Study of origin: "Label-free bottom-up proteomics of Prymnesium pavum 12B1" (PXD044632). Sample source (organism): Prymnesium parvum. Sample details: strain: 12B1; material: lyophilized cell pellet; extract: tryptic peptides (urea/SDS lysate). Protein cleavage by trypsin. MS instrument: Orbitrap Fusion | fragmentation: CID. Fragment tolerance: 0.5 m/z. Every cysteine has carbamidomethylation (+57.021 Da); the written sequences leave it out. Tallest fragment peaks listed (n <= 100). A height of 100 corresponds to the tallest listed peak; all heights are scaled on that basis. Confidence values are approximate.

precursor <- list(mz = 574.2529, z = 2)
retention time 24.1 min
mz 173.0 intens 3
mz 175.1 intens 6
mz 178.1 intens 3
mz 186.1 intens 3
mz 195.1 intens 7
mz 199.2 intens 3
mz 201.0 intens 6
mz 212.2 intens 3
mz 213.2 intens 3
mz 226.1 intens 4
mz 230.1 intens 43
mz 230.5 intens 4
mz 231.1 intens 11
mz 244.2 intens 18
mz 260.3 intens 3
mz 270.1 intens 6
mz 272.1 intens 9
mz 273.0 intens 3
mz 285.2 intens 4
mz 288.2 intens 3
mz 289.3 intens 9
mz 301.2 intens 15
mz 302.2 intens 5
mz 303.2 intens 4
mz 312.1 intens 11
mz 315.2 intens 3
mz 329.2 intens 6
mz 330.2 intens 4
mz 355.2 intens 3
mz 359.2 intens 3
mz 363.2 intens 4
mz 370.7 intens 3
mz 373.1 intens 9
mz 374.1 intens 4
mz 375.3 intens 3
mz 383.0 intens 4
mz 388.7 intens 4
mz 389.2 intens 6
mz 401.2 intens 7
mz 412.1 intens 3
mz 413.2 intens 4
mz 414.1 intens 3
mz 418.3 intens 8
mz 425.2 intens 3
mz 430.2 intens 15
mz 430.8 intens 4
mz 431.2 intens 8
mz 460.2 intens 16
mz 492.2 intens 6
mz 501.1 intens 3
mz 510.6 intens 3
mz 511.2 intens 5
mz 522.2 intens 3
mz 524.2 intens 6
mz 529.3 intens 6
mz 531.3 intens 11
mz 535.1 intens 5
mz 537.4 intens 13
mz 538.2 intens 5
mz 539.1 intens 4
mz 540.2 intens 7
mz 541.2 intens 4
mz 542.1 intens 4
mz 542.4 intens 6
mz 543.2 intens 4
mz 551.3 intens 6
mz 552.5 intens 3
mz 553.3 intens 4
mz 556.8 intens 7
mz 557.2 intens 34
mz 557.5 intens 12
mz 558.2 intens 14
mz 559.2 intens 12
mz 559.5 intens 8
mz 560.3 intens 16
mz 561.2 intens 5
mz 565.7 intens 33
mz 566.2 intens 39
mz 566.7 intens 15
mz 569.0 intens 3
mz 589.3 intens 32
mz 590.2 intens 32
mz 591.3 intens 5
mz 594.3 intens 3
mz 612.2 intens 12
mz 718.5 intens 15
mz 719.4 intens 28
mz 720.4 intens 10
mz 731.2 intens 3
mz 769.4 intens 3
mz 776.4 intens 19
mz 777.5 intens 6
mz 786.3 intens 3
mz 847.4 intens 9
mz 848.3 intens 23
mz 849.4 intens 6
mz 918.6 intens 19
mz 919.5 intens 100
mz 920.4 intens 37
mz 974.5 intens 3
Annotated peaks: {"175.1": "y1", "363.2": "y3", "492.2": "y4", "589.3": "y5", "718.5": "y6", "847.4": "y7", "918.6": "y8", "230.1": "b2", "301.2": "b3", "430.2": "b4", "288.2": "y2-18", "212.2": "b2-18", "413.2": "b4-17", "531.3": "a5", "565.7": "precursor-18(2+)", "566.2": "precursor-17(2+)"}
Top hit: TQAEEPEGMR
Probability: 0.99
Next best: none in contention
Chemical formula: C45H74N14O19S; Mass error: -5.5 ppm; Matched intensity: 26%; Organism: Prymnesium parvum; Neutral mass: 1146.491 Da; Residues whose order the peaks leave open: T1-Q2, G8-M9